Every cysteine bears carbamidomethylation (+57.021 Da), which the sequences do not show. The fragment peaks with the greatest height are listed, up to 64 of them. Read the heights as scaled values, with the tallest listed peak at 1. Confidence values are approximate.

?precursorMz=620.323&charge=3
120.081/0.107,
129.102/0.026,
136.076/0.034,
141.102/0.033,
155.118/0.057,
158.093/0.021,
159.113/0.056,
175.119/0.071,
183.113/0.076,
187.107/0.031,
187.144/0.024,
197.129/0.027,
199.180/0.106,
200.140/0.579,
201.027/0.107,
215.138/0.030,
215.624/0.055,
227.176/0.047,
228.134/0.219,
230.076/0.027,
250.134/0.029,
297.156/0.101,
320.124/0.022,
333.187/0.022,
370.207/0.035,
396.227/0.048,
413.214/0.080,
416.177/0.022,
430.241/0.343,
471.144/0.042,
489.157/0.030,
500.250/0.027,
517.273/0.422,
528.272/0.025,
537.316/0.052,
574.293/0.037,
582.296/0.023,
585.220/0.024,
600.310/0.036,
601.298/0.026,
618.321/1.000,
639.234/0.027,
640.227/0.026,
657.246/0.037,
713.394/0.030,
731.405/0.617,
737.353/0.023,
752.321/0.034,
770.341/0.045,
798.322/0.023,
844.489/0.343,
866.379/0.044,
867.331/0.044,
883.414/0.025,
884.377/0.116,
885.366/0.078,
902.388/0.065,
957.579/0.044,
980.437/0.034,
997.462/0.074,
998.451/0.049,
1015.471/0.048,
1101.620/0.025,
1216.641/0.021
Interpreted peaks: {"175.119": "y1+", "333.187": "y3+", "430.241": "y4+", "215.624": "y4++", "517.273": "y5+", "618.321": "y6+", "731.405": "y7+", "844.489": "y8+", "957.579": "y9+", "1101.620": "y11+", "228.134": "b2+", "528.272": "b5+", "902.388": "b9+", "1015.471": "b10+", "158.093": "y1-NH3+", "413.214": "y4-NH3+", "500.250": "y5-NH3+", "250.134": "y5-H2O++", "600.310": "y6-H2O+", "601.298": "y6-NH3+", "713.394": "y7-H2O+", "297.156": "b3-H2O+", "396.227": "b4-H2O+", "798.322": "b8-NH3+", "884.377": "b9-H2O+", "885.366": "b9-NH3+", "997.462": "b10-H2O+", "998.451": "b10-NH3+", "200.140": "a2+", "159.113": "internal SV-CO", "187.107": "internal SV", "187.144": "internal IT-CO", "197.129": "internal IT-H2O", "199.180": "internal IL-CO", "215.138": "internal IT", "227.176": "internal IL", "230.076": "internal ND", "416.177": "internal SVND"}
Assignment: NISVNDDGSILITSPTGR, high, 99%
Explained intensity: 82%
Bond coverage: 11 of 17
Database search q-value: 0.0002
Stretches of unproven order: N1-I2, S3-N5, G8-S9, T16-G17

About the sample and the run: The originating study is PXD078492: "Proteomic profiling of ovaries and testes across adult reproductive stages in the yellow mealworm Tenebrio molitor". Biological source: Tenebrio molitor. Experimental condition: material: ovary; time: 1 days post-eclosion. Peptides were generated by digestion with trypsin. How were the spectra acquired? On Q Exactive HF, using HCD.